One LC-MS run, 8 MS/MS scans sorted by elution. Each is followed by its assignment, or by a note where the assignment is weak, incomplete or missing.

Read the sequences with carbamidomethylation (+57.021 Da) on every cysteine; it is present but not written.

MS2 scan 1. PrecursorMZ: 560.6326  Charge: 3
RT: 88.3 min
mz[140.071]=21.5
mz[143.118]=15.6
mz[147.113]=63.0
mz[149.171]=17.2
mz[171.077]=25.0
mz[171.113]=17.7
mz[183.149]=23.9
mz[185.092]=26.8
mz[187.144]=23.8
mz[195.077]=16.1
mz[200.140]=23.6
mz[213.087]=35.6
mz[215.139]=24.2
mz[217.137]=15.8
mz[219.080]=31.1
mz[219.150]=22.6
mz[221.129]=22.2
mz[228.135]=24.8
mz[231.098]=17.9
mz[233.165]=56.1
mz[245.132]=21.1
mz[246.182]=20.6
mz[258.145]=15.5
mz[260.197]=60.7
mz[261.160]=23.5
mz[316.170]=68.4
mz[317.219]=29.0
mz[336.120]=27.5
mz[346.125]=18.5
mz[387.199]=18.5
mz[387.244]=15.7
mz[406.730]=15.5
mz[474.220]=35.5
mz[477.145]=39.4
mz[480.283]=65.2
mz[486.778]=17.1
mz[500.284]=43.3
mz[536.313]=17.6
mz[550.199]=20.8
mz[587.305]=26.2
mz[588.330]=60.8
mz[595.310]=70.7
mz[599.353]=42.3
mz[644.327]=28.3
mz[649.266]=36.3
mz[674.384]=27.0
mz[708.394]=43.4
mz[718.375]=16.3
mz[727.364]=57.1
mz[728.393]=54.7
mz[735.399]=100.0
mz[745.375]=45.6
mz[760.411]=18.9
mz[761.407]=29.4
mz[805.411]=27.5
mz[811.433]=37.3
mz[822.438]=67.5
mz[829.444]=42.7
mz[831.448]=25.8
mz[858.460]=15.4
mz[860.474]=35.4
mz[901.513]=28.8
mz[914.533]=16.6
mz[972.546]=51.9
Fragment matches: no assignments
First choice: no peptide assigned
Observed mass: 1678.876 Da
Seems to contain ions of: RTEIVETIFGMRPK (3+, m/z 559.64): y1 147.113, b3 387.199, b4 500.284, y5 588.330, b5 599.353, b6 728.393, y6 735.399, b7 829.444

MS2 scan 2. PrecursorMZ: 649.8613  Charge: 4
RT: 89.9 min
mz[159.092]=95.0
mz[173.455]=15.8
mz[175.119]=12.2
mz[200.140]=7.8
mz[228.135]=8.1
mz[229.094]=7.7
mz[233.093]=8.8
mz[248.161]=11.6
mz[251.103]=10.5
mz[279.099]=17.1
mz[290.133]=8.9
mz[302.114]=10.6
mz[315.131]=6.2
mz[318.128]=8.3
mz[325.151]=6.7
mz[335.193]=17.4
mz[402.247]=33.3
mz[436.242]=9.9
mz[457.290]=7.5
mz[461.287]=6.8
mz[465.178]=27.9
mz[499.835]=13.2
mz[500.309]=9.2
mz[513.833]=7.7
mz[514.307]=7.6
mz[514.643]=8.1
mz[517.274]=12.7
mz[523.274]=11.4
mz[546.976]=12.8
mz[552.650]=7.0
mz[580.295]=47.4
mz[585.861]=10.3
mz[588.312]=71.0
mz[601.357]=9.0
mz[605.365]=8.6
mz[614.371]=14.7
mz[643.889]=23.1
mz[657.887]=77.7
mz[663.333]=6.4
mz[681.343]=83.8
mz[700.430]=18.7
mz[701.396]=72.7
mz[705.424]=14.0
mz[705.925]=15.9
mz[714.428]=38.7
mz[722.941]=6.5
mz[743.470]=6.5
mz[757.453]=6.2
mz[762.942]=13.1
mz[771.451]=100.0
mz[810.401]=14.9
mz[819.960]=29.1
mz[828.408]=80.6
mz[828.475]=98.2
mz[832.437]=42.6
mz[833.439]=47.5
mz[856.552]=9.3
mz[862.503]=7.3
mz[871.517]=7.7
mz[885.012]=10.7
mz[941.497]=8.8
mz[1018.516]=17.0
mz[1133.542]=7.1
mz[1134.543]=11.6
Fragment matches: no assignments
First choice: not identified
Observed mass: 2595.416 Da
Seems to contain ions of: YDWMIADQVR (2+, m/z 648.81): y1 175.119, b2 279.099, y3 402.247, b3 465.178, y4 517.274, y5 588.312, y6 701.396, y7 832.437, y8 1018.516, y9 1133.542

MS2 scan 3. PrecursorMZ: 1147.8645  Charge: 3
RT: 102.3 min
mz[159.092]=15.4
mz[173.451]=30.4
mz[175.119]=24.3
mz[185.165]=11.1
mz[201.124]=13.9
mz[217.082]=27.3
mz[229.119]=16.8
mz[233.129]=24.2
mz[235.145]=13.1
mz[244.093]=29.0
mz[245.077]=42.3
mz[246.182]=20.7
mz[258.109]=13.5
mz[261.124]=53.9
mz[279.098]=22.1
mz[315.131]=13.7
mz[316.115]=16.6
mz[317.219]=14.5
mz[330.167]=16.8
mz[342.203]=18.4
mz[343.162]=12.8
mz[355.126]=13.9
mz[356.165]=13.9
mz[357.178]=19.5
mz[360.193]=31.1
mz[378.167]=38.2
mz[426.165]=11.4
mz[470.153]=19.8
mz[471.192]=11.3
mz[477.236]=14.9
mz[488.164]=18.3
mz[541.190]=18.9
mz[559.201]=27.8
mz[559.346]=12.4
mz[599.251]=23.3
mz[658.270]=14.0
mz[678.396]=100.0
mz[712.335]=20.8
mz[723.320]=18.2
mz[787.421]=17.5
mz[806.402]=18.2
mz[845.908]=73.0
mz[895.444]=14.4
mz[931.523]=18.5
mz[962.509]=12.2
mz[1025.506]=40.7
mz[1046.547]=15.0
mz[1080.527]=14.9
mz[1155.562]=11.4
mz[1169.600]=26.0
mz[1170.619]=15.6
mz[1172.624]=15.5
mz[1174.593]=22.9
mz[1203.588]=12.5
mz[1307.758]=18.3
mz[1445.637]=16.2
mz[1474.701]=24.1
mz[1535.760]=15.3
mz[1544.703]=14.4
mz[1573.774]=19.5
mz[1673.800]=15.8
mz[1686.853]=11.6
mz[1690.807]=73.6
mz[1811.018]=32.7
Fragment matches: no assignments
First choice: unassigned
Observed mass: 3440.572 Da
Seems to contain ions of: DEAGDAVDYVVEQPYVPFGNNDDRTDELAVK (3+, m/z 1147.53): b2 245.077, y2 246.182, b3 316.115, y3 317.219, b5 488.164, b6 559.201, y5 559.346, b7 658.270, y8 931.523, y9 1046.547, y15 1690.807

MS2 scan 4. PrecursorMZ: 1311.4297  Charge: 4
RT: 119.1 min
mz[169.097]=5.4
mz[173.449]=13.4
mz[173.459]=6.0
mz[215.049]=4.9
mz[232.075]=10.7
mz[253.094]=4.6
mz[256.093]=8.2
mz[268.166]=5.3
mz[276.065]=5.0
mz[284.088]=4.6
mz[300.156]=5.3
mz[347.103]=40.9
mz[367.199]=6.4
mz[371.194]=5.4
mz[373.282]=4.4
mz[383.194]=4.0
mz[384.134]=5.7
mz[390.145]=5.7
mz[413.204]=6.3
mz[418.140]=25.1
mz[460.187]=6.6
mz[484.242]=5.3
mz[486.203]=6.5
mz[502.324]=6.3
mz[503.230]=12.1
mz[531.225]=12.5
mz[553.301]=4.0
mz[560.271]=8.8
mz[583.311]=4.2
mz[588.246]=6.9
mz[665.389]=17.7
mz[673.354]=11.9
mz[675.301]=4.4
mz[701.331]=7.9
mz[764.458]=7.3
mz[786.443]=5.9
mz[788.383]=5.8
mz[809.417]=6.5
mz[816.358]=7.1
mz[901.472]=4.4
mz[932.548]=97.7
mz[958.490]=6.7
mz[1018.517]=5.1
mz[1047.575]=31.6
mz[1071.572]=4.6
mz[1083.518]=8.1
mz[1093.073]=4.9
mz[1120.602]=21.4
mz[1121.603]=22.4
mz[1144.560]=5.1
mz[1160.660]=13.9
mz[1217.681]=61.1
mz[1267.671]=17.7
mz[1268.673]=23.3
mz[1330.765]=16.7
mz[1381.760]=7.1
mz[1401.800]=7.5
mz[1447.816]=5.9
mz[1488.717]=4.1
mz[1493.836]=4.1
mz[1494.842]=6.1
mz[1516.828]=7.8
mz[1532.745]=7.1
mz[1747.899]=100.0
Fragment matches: no assignments
First choice: none found
Observed mass: 5241.690 Da

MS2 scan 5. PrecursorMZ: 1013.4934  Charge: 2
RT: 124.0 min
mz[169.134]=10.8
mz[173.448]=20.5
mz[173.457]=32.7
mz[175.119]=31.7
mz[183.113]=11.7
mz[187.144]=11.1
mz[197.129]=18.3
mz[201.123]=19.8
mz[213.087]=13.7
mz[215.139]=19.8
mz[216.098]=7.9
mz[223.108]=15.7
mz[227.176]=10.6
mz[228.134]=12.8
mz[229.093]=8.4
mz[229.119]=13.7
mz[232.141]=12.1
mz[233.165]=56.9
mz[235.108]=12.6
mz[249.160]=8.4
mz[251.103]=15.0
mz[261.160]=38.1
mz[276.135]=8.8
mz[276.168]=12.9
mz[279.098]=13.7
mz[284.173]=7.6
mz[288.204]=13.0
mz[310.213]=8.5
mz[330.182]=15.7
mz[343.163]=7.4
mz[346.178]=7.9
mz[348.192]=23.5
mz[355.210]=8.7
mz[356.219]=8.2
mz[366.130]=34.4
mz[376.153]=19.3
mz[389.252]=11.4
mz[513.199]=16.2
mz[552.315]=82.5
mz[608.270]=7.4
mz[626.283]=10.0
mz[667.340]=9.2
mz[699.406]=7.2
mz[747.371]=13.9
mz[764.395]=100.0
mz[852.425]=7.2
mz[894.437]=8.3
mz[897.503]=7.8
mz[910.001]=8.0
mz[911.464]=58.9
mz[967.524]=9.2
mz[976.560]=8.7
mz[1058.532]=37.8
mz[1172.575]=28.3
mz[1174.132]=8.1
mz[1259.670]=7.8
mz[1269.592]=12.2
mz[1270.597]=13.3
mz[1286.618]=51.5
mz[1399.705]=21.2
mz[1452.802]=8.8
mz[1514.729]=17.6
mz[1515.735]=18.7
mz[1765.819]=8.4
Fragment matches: no assignments
First choice: unidentified
Observed mass: 2024.972 Da
Seems to contain ions of: LFSYDINNFFPDYITR (2+, m/z 1012.99): y1 175.119, b2 261.160, y2 276.168, b3 348.192, y3 389.252, y4 552.315, b5 626.283, y5 667.340, y6 764.395, y7 911.464, y8 1058.532, y9 1172.575, y10 1286.618, y11 1399.705, y12 1514.729

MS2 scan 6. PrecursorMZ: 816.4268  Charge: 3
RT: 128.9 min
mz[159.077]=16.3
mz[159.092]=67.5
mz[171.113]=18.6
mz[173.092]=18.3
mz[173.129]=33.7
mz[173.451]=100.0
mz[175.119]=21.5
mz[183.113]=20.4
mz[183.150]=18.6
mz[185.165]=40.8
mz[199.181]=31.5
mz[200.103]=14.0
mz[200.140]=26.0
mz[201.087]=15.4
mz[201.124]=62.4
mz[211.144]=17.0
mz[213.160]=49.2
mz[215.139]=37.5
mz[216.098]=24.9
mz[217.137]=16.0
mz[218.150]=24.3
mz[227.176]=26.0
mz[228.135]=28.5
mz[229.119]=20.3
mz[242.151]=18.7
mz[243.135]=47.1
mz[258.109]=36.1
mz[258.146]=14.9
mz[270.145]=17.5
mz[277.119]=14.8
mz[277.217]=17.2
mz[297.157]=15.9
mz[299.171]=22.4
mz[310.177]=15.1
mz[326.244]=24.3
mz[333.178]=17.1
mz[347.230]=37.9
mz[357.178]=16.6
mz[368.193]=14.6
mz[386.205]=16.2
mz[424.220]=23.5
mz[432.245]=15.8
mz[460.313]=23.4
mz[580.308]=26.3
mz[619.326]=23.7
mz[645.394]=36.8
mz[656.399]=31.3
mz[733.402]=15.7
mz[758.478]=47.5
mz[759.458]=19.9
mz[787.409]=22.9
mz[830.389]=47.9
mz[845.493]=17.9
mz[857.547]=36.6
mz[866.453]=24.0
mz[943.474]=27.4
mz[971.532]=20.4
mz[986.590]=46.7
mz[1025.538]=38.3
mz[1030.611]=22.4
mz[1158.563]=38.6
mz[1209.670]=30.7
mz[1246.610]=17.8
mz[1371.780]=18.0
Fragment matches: [(347.230, "y3"), (460.313, "y4"), (645.394, "y6"), (758.478, "y7"), (857.547, "y8"), (986.590, "y9"), (1371.780, "y13"), (258.109, "b3")]
First choice: GAEYSNGVGAAVGTNLEVINALSLK (90%)
Matched intensity: 16%
Observed mass: 2446.259 Da

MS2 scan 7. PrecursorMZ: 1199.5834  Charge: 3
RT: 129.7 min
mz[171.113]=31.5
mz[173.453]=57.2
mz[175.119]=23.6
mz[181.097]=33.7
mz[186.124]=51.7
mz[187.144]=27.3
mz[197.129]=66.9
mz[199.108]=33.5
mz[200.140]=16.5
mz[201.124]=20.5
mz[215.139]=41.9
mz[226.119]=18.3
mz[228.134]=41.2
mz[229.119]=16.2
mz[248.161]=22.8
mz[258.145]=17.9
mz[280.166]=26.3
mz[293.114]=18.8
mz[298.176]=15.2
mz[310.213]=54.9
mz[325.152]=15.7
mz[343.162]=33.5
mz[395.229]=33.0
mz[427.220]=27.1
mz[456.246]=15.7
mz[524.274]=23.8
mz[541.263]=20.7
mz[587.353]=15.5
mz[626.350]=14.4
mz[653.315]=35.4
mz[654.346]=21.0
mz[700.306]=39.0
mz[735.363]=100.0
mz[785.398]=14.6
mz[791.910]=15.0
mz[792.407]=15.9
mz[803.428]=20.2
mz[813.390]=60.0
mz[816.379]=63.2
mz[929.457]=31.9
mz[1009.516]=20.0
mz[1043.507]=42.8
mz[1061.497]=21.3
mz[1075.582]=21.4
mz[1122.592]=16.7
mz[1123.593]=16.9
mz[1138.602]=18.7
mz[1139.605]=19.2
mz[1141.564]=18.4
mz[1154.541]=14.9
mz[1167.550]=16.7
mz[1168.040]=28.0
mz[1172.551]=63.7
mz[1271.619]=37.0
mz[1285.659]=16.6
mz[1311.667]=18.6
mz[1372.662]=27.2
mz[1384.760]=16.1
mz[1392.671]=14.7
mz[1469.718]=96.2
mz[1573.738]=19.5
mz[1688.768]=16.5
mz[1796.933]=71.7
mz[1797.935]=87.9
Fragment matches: no assignments
First choice: unknown
Observed mass: 3595.728 Da

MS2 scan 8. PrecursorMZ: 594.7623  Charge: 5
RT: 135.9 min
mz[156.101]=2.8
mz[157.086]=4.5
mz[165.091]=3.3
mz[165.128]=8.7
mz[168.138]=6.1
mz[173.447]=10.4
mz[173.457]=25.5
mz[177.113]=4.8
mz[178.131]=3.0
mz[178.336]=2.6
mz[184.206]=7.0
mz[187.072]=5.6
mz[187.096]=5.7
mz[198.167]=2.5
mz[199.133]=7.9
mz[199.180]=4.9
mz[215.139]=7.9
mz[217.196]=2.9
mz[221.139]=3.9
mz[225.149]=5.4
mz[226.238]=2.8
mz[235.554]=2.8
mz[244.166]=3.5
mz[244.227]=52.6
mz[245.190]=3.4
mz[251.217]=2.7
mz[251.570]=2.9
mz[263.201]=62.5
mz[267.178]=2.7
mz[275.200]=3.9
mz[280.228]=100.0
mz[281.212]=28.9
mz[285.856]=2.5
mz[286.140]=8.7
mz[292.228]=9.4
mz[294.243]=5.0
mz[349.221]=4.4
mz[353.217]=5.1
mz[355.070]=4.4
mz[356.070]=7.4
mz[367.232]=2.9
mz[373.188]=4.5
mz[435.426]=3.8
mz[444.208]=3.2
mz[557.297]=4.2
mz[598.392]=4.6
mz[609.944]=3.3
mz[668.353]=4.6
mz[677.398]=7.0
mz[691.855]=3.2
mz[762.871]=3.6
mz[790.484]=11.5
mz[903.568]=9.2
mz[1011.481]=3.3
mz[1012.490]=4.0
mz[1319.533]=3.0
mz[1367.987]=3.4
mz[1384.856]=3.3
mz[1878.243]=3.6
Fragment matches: no assignments
First choice: no reliable match
Observed mass: 2968.775 Da

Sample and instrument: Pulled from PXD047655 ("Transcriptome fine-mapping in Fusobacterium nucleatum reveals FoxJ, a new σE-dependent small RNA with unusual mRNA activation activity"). Species of origin: Fusobacterium nucleatum subsp. nucleatum ATCC 23726. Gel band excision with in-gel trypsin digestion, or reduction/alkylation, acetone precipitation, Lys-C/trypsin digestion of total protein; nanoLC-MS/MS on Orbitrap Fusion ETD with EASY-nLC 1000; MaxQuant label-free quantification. Conditions of this sample: strain: ATCC 23726; material: cells; genome: NZ_CP028109.1. Protein cleavage by trypsin. Which instrument and fragmentation? Orbitrap Fusion and HCD.